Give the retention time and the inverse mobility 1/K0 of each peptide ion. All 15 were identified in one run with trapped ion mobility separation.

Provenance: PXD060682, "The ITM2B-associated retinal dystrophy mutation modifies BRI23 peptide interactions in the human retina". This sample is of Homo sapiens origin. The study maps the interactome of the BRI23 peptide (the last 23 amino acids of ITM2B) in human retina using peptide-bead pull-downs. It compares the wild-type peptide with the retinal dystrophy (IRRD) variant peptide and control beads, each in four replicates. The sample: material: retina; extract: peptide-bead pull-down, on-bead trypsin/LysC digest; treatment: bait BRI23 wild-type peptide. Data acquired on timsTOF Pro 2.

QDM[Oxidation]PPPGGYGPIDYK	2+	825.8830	21.9	1.055
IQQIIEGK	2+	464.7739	12.5	0.822
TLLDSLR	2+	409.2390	26.1	0.795
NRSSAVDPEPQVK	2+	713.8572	11.0	0.972
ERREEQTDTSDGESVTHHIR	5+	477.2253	7.3	0.764
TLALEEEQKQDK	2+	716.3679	11.1	1.034
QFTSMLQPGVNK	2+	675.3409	24.3	0.980
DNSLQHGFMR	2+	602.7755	16.5	0.915
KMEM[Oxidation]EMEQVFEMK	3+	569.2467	33.0	0.823
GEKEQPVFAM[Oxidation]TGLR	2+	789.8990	28.0	1.060
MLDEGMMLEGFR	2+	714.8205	36.5	0.984
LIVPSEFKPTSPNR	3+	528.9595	25.6	0.825
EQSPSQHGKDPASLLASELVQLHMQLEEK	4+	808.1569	42.2	1.023
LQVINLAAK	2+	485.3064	25.7	0.847
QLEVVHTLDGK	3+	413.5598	18.4	0.755